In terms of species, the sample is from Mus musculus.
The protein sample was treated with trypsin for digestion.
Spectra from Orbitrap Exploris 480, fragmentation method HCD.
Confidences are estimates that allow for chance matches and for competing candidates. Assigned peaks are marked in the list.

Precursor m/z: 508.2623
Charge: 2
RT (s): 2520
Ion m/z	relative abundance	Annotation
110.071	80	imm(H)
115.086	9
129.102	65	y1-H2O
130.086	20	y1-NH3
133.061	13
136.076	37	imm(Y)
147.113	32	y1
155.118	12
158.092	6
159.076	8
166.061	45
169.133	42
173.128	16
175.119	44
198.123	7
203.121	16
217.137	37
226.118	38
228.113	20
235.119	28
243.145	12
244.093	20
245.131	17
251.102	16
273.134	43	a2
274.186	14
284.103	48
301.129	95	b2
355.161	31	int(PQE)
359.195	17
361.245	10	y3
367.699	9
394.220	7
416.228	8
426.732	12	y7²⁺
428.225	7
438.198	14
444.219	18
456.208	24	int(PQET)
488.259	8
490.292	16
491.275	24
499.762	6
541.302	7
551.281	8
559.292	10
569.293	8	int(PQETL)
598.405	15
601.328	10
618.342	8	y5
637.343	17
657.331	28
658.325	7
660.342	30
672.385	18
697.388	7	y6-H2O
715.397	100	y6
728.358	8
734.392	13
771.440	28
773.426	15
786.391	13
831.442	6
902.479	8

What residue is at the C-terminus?
Lysine, symbol K.

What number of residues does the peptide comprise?
8 residues.

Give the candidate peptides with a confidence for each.
YHPQETLK
Est. probability: 99%